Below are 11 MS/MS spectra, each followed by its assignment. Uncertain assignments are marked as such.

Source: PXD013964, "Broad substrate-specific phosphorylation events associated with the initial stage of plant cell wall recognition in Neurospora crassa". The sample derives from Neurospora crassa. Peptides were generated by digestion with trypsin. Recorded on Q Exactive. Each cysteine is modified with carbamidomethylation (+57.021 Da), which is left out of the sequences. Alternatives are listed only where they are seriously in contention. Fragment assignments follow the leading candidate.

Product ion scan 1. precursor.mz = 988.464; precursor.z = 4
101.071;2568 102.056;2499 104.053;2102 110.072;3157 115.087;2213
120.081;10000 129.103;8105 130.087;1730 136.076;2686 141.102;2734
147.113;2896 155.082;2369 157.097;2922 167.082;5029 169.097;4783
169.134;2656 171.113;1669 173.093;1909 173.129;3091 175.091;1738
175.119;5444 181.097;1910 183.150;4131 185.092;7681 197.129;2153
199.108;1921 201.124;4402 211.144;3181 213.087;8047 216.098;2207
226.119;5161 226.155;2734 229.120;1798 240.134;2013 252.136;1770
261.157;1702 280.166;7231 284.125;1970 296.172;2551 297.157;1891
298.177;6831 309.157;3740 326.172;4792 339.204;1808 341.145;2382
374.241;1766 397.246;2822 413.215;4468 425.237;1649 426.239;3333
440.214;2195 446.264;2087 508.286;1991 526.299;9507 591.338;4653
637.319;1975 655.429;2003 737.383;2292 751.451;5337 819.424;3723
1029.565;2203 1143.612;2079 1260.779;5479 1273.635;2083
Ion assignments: 120.081 immonium F, 185.092 b2, 280.166 b3-H2O, 298.177 b3, 175.119 y1, 167.082 b2-H2O, 591.338 y4, 426.239 b4, 110.072 immonium H, 157.097 a2, 136.076 immonium Y, 101.071 immonium Q, 296.172 y4 2+, 1273.635 y11, 637.319 y11 2+, 339.204 int PLQ, 252.136 int PPG
Peptide: SPLQPYPGS[Phospho]PPGFPTSLLSYTN[Deamidated]HASPPQSASDPYRR, probability 0.40; SPLQPYPGS[Phospho]PPGFPTSLLSYTNHASPPQSASDPYRR isolated at M+1, probability 0.15
A deamidated peptide is hard to tell from a heavier isotope of the unmodified one.

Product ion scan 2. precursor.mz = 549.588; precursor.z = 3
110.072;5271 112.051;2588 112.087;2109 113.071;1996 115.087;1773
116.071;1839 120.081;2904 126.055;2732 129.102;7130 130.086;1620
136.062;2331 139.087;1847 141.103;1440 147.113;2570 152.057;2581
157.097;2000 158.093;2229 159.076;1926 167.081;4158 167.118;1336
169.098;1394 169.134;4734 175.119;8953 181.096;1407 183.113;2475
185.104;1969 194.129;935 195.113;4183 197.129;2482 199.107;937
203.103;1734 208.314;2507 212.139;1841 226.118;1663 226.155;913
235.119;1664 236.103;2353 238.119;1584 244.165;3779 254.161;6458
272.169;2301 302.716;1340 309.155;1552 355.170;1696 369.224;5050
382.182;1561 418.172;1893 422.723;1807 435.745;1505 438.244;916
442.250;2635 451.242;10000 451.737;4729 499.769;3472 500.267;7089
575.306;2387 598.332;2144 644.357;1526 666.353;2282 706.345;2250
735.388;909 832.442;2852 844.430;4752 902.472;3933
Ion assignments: 175.119 y1, 254.161 y2-H2O, 110.072 immonium H, 369.224 y3, 120.081 immonium F, 832.442 y7, 272.169 y2, 158.093 y1-NH3, 598.332 y5, 112.087 immonium R-NH3, 735.388 y6
Peptide: QVS[Phospho]GSFQPHTQPPR isolated at M+1, probability 0.55; QVSGS[Phospho]FQPHTQPPR isolated at M+1, probability 0.15
Positional isomers that this scan does not fully resolve.

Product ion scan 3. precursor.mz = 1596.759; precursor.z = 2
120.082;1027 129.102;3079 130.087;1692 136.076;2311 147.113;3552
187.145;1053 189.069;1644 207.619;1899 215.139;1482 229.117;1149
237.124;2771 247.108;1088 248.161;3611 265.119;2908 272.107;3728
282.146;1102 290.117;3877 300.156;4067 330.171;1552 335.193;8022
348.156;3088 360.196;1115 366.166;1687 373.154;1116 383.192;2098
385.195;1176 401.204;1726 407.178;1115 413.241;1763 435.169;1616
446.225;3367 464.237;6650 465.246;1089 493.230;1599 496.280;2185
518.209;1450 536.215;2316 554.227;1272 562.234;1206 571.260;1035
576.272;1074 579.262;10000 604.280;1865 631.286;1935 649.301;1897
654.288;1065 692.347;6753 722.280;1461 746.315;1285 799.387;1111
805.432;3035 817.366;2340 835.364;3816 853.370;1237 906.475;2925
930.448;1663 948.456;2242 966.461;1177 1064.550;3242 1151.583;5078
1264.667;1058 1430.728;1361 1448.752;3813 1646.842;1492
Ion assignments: 579.262 y5, 335.193 y3, 692.347 y6, 464.237 y4, 1151.583 y11, 300.156 int IDA, 290.117 b3, 835.364 b8-H2O, 1448.752 y14, 272.107 b3-H2O, 248.161 y2, 147.113 y1, 446.225 y4-H2O, 1064.550 y10, 348.156 int TYT-H2O, 129.102 y1-H2O, 805.432 y7, 906.475 y8, 265.119 int TY, 237.124 int TY-CO, 536.215 b5-H2O, 136.076 immonium Y, 948.456 b9-H2O, 496.280 int PTPSI, 383.192 int PTPS, 649.301 b6-H2O, 413.241 int IDAL, 401.204 int TIDA, 130.087 y1-NH3, 366.166 int TYT, 189.069 b2, 435.169 b4-H2O, 493.230 int YTID, 1646.842 y16, 215.139 int TI, 1430.728 y14-H2O, 554.227 b5, 853.370 b8, 562.234 y5-NH3, 966.461 b9, 229.117 int ID, 247.108 int TY-H2O, 1264.667 y12, 187.145 int TI-CO
Peptide: GMTYTIDALLGQNS[Phospho]PTPSISGTTLLDESTK isolated at M+1, probability 0.95
PTMs: phosphorylation on S14
Calculated monoisotopic mass: 3190.4993 Da

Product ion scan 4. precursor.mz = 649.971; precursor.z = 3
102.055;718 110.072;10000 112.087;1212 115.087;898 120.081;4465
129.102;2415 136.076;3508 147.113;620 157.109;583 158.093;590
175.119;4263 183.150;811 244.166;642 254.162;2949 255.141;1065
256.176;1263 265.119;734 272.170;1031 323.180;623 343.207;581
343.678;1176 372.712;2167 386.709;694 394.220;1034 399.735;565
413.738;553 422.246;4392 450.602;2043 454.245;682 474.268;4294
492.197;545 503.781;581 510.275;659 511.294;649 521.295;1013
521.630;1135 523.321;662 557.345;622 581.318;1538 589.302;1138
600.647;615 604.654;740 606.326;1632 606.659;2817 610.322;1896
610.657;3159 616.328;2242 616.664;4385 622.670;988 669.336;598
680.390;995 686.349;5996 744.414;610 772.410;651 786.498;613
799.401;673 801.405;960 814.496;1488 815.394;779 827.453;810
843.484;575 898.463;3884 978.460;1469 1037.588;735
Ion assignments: 686.349 y6, 120.081 b2-NH3 2+, 474.268 y4, 175.119 y1, 136.076 immonium Y, 978.460 y8, 256.176 b2, 112.087 immonium R-NH3, 343.678 y6 2+, 589.302 y5, 815.394 y7, 102.055 immonium E, 386.709 b7-H3PO4 2+, 772.410 b7-H3PO4, 158.093 y1-NH3, 157.109 y1-H2O
Peptide: RVS[Phospho]KDGFVYEPDGLER isolated at M+1, probability 0.90
PTMs: phosphorylation on S3
Calculated monoisotopic mass: 1945.8935 Da

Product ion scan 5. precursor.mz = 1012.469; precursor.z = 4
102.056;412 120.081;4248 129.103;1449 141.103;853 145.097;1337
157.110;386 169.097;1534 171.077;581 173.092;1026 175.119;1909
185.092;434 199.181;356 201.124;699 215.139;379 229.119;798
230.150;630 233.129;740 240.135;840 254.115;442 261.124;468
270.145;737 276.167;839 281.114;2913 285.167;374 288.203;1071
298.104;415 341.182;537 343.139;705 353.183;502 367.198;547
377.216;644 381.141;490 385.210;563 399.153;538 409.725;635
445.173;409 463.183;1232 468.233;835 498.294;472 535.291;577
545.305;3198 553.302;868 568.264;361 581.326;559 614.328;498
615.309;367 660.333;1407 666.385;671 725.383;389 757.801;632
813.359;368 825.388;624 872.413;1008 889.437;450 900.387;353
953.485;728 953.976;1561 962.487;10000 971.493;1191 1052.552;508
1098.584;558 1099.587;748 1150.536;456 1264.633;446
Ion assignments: 545.305 y5, 175.119 y1, 145.097 a2, 463.183 int PYSD, 173.092 b2, 553.302 int PAPSSI, 240.135 int APA, 276.167 y2, 270.145 b3, 377.216 y3, 385.210 int PSSI, 341.182 b4, 353.183 int PAPS, 614.328 y6-H3PO4, 498.294 int PSSII, 1150.536 y12-H3PO4, 889.437 y9-H3PO4, 102.056 immonium E, 725.383 b8, 157.110 y1-H2O, 900.387 y8
Peptide: TAPAPSSIITSAPYSDLTETLTKS[Phospho]PTSSSSSSTS[Phospho]PATTR isolated at M+1, probability 0.25; TAPAPSSIITS[Phospho]APYSDLTETLTKSPTSSSSSSTS[Phospho]PATTR isolated at M+1, probability 0.15; TAPAPSSIIT[Phospho]SAPYSDLTETLTKSPTSSSSSSTS[Phospho]PATTR isolated at M+1, probability 0.10; TAPAPSSIITSAPYS[Phospho]DLTETLTKSPTSSSSSSTS[Phospho]PATTR isolated at M+1, probability 0.10
Positional isomers that this scan does not fully resolve.

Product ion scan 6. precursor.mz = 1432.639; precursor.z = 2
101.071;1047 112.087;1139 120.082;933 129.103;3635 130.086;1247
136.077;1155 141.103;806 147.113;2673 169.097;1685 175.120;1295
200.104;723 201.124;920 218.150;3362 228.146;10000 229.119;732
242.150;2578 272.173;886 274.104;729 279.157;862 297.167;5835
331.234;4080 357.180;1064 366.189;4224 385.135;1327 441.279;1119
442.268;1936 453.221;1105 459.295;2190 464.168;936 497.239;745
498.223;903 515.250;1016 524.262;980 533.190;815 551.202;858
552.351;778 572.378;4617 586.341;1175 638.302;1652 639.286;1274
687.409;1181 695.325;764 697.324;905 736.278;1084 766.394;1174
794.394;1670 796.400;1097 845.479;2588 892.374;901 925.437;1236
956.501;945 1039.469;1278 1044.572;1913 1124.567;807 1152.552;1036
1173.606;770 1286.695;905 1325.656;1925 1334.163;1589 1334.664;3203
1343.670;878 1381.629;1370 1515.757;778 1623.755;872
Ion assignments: 228.146 b2, 297.167 b3-H3PO4, 572.378 y5, 331.234 y3, 129.103 y1-H2O, 218.150 y2, 147.113 y1, 845.479 y8, 242.150 int LQ, 459.295 y4, 442.268 y4-NH3, 1044.572 y10, 130.086 y1-NH3, 687.409 y6, 112.087 immonium R-NH3, 736.278 b7-H3PO4, 357.180 int DLQ, 101.071 immonium Q, 956.501 y9-NH3, 464.168 b4-H3PO4, 201.124 y2-NH3, 1286.695 y12, 892.374 b9-H3PO4, 551.202 b5-H3PO4, 1515.757 y14, 1173.606 y11, 229.119 int DL, 274.104 int GTD, 200.104 int AQ
Peptide: RAS[Phospho]S[Phospho]SANGVMNINDLEAQGTDLQIAK isolated at M+1, probability 0.65; RAS[Phospho]SS[Phospho]ANGVMNINDLEAQGTDLQIAK isolated at M+1, probability 0.30
Positional isomers that this scan does not fully resolve.

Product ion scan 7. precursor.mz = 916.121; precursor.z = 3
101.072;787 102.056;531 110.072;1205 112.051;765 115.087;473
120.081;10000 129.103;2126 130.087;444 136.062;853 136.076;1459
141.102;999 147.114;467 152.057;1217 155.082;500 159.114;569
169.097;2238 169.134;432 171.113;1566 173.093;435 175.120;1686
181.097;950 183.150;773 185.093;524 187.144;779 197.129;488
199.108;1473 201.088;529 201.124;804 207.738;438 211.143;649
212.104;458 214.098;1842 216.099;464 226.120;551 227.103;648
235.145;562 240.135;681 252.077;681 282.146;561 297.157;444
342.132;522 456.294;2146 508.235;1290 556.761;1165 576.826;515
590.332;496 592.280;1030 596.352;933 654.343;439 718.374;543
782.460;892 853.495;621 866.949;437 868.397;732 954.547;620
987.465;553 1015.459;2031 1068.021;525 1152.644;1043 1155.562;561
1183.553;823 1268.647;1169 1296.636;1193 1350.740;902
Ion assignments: 120.081 immonium F, 169.097 b2-H2O, 456.294 y4, 1015.459 b9, 175.120 y1, 171.113 int VA, 199.108 int PT, 508.235 b9 2+, 110.072 immonium H, 1296.636 b12, 1268.647 a12, 556.761 b10 2+, 1152.644 y12-H3PO4, 592.280 b11 2+, 181.097 int PT-H2O, 596.352 y6-H3PO4, 1350.740 y14-H3PO4, 782.460 y8-H3PO4, 1183.553 b11, 183.150 int LP-CO, 868.397 b8, 211.143 int LP, 853.495 y9-H3PO4, 954.547 y10-H3PO4, 159.114 a2, 1155.562 a11, 987.465 a9, 576.826 y12-H3PO4 2+, 155.082 int TA-H2O, 173.093 int TA
Peptide: SVHDRDSAFPALPTPTTASVAS[Phospho]PLAR isolated at M+2, probability 0.85
PTMs: phosphorylation on S22
Calculated monoisotopic mass: 2743.3331 Da

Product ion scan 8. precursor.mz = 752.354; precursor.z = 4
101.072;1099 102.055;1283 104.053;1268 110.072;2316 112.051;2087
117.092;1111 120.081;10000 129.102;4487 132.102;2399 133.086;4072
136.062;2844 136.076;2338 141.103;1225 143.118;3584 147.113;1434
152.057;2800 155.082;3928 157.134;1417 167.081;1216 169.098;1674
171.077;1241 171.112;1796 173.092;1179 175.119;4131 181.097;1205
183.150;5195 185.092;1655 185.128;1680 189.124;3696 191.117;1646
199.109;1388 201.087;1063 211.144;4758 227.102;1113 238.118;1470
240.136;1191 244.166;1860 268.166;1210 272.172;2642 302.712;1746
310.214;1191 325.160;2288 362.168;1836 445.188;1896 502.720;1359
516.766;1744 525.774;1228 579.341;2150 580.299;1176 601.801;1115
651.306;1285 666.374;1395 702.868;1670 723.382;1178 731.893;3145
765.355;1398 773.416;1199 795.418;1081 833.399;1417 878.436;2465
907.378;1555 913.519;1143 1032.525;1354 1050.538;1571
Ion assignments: 175.119 y1, 110.072 immonium H, 579.341 y5, 516.766 y10-H2O 2+, 1050.538 y10, 907.378 b8-H3PO4, 666.374 y6, 502.720 b9-H3PO4 2+, 1032.525 y10-H2O, 651.306 b12-H3PO4 2+, 102.055 immonium E, 525.774 y10 2+, 795.418 y7
Peptide: RRDSGVS[Phospho]S[Phospho]PPISTPGISTPGTESPHGLR isolated at M+1, probability 0.35; RRDS[Phospho]GVSS[Phospho]PPISTPGISTPGTESPHGLR isolated at M+1, probability 0.25; RRDS[Phospho]GVS[Phospho]SPPISTPGISTPGTESPHGLR isolated at M+1, probability 0.10; RRDSGVSS[Phospho]PPIS[Phospho]TPGISTPGTESPHGLR isolated at M+1, probability 0.05
Positional isomers that this scan does not fully resolve.

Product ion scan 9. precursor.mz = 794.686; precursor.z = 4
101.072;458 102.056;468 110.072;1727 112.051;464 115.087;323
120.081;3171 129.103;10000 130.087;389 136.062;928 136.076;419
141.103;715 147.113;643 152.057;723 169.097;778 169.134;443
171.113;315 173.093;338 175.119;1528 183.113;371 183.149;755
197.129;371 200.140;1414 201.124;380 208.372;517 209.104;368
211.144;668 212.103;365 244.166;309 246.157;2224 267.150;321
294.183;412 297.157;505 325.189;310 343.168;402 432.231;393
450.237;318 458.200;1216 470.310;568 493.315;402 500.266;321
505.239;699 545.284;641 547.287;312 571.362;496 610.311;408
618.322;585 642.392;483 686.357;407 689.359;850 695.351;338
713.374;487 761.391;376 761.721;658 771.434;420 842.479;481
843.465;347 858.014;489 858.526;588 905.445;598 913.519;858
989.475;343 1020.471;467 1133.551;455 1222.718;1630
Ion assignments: 110.072 immonium H, 1222.718 y12, 175.119 y1, 200.140 b2, 913.519 y9, 545.284 int PPHVN, 470.310 y4, 571.362 y5, 858.014 y17 2+, 642.392 y6, 842.479 y8, 102.056 immonium E, 771.434 y7, 294.183 int PPV, 493.315 int PPVAK, 183.113 b2-NH3, 500.266 int PAPPH
Peptide: AKPAPPHVNPPVSS[Phospho]PPVAKPLVAAEATPVVR isolated at M+2, probability 0.70; AKPAPPHVNPPVS[Phospho]SPPVAKPLVAAEATPVVR isolated at M+2, probability 0.15
Positional isomers that this scan does not fully resolve.

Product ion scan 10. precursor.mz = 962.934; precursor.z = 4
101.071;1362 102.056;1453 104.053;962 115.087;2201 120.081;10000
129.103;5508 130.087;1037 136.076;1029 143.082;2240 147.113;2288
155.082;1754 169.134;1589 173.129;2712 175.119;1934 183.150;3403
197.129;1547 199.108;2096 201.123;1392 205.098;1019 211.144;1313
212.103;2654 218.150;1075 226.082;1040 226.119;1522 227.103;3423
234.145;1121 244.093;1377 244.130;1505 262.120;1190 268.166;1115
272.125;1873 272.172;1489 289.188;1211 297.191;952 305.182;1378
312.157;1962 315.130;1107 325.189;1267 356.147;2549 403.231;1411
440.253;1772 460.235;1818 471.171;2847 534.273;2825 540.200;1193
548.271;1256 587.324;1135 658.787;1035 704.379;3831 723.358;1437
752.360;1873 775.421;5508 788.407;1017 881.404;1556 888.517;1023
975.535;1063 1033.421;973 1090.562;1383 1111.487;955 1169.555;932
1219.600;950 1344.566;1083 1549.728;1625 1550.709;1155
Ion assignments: 120.081 immonium F, 129.103 y1-H2O, 212.103 int GGP, 147.113 y1, 312.157 int PVD, 752.360 y7, 440.253 int PVDK, 1549.728 y29-H2O 2+, 881.404 y8, 102.056 immonium E, 305.182 y3, 244.093 b3-H2O, 101.071 immonium Q, 325.189 int GGPL, 548.271 y5, 262.120 int FGG, 1550.709 y14, 587.324 int PVDKF, 234.145 y2, 268.166 int GPL, 315.130 b4-H2O, 130.087 y1-NH3, 1111.487 y10
Peptide: SSSAGGGGGNVQFGGPLGGS[Phospho]PVDKFPN[Deamidated]LNTEEGFNEASK isolated at M+1, probability 0.15; SSSAGGGGGN[Deamidated]VQFGGPLGGS[Phospho]PVDKFPNLNTEEGFNEASK isolated at M+1, probability 0.15; SSSAGGGGGNVQFGGPLGGS[Phospho]PVDKFPNLN[Deamidated]TEEGFNEASK isolated at M+1, probability 0.10; SSSAGGGGGNVQFGGPLGGS[Phospho]PVDKFPNLNTEEGFNEASK isolated at M+2, probability 0.05
A deamidated peptide is hard to tell from a heavier isotope of the unmodified one.

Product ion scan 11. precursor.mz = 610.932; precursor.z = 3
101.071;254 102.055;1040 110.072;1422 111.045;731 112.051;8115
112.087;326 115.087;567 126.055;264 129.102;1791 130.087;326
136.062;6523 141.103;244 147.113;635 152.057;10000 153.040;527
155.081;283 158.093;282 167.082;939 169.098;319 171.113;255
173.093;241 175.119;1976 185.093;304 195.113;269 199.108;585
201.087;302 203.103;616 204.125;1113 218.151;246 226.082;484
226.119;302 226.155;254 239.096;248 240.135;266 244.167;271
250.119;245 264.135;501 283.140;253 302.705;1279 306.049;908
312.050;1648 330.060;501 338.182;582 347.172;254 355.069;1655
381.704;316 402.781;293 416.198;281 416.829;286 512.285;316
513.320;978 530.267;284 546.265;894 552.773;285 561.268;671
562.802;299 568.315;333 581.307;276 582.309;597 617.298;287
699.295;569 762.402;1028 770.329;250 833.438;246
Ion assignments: 129.102 y1-H2O, 102.055 immonium E, 762.402 y8, 147.113 y1, 699.295 b8-H3PO4, 130.087 y1-NH3, 381.704 y8 2+, 240.135 b3-H3PO4, 171.113 b2, 770.329 b9-H3PO4, 218.151 y2, 833.438 y9
Peptide: AVS[Phospho]SDDAAAEAPTTSSAAK isolated at M+1, probability 0.60; AVSS[Phospho]DDAAAEAPTTSSAAK isolated at M+1, probability 0.30
Positional isomers that this scan does not fully resolve.